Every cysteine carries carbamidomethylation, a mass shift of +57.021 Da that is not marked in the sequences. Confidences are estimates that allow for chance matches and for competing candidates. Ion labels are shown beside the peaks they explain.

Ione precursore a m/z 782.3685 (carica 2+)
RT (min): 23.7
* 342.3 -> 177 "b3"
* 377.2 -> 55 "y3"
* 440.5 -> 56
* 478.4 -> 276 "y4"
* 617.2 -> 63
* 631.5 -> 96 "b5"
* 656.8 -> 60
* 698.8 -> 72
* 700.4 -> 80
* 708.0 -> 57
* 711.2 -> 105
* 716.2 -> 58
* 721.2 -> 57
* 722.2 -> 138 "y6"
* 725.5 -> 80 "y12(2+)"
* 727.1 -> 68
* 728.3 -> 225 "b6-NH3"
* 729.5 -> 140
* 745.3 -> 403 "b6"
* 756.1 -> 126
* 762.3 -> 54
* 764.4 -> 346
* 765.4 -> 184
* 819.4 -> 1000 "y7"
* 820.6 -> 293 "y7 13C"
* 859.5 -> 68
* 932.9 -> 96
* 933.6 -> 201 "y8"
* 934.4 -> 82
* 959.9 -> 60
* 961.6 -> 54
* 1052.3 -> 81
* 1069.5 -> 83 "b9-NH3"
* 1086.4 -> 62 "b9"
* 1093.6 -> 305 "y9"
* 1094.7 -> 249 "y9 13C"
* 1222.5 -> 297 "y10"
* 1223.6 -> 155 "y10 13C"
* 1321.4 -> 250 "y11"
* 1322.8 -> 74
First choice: NQVECNPPFTTTR - 0.99
Mods: only the fixed ones; Mass error: +4.9 ppm; Organism: Trypanosoma brucei; Measured neutral mass: 1562.722 Da; Residues the ladder does not order: P8-F9, T11-R13

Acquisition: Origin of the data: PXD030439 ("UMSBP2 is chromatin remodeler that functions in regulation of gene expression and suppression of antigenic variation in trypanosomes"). Sampled organism(s): Trypanosoma brucei. Conditions of this sample: material: cell lysate; treatment: affinity pull-down with TbUMSBP2 bait; extract: high-salt eluate, SDS-PAGE gel band, tryptic digest. The proteins were cleaved with trypsin. The instrument was LTQ Orbitrap, and the fragmentation method was CID. Fragment masses are of low resolution, good to about 0.5 m/z.